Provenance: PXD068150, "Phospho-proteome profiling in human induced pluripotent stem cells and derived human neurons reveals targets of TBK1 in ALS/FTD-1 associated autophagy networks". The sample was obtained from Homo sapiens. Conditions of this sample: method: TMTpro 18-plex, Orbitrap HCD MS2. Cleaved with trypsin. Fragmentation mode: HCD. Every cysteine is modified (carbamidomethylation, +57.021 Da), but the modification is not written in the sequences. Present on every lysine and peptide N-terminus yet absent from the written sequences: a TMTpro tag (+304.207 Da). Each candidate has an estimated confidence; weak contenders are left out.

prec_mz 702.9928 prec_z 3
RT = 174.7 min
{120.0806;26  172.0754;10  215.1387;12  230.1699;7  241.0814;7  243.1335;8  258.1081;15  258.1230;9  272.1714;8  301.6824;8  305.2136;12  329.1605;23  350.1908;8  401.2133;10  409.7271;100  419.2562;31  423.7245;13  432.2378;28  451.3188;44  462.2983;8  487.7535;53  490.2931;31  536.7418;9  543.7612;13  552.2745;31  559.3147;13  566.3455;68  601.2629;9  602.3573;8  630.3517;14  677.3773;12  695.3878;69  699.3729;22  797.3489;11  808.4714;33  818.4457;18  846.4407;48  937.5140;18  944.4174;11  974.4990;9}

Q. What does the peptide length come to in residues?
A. Residue count: 12.

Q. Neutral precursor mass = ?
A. Result 2105.957 Da; calc: (m/z − 1.00728) × 3.

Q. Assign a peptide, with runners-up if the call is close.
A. NAS[Phospho]AS[Phospho]FQELEDK [secure, 99%]

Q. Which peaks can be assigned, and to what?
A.
ion	m/z
F immonium	120.0806
int. EL-CO	215.1387
int. EL	243.1335
int. QE	258.1081
tag ion	305.2136
b1	419.2562
y1	451.3188
a2	462.2983
b2	490.2931
b3-H3PO4	559.3147
y2	566.3455
b4-H3PO4	630.3517
y3-H2O	677.3773
y3	695.3878
b5-H3PO4	797.3489
y4	808.4714
y5	937.5140
b6-H3PO4	944.4174

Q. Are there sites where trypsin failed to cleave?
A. No missed cleavages.

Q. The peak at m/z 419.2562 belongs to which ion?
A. Peak m/z 419.2562 -> b1: the first residue (N), charge 1+.

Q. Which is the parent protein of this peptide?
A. DnaJ homolog subfamily C member 2 (DNAJC2, Q99543), residues 45 to 56.

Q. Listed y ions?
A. y1, y2, y3, y4 and y5.